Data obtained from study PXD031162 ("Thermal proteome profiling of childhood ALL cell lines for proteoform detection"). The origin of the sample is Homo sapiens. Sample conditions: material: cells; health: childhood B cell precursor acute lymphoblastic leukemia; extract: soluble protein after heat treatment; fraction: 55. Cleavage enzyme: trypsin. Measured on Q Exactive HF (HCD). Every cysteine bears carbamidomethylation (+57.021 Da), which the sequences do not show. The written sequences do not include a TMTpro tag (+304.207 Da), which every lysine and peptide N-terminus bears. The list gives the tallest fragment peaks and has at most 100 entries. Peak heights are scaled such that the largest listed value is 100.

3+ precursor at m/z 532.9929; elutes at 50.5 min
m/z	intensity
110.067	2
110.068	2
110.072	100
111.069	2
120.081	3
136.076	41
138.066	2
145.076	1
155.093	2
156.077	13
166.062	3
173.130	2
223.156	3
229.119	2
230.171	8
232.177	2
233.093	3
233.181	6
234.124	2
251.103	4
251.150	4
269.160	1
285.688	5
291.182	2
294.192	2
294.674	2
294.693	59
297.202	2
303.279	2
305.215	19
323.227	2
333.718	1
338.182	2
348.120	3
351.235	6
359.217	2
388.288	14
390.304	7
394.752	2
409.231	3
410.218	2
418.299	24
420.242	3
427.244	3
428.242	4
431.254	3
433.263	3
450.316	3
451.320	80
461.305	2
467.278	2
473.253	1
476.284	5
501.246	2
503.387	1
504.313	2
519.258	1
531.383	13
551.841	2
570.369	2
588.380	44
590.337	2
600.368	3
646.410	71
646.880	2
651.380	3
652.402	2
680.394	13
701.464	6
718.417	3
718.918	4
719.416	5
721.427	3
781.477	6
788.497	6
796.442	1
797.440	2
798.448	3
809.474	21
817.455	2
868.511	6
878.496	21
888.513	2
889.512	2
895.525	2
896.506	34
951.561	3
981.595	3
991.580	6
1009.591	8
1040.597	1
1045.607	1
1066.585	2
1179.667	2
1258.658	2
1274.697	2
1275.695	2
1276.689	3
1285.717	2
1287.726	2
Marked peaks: 110.072 -> Imm-H; 136.076 -> Imm-Y; 223.156 -> int LH-CO; 229.119 -> int LD; 233.093 -> int YS-H2O; 251.103 -> int YS; 251.150 -> int LH; 294.693 -> y2(2+); 305.215 -> cleaved tag; 338.182 -> int SLH; 351.235 -> y3(2+); 390.304 -> a1; 394.752 -> y4(2+); 418.299 -> b1; 451.320 -> y1; 467.278 -> y5-H2O(2+); 476.284 -> y5(2+); 501.246 -> int YSLH; 503.387 -> a2; 531.383 -> b2; 570.369 -> y2-H2O; 588.380 -> y2; 590.337 -> y7(2+); 646.410 -> b3; 701.464 -> y3; 781.477 -> a4; 788.497 -> y4; 809.474 -> b4; 868.511 -> a5; 878.496 -> b5-H2O; 896.506 -> b5; 951.561 -> y5; 981.595 -> a6; 991.580 -> b6-H2O; 1009.591 -> b6; 1066.585 -> y6; 1179.667 -> y7
Peptide matches:
#1 LLDYSLHK 0.99
Bond coverage: 7 of 7; From protein: Protein canopy homolog 3 (CNPY3, Q9BT09); Organism: Homo sapiens; Precursor neutral mass: 1595.957 Da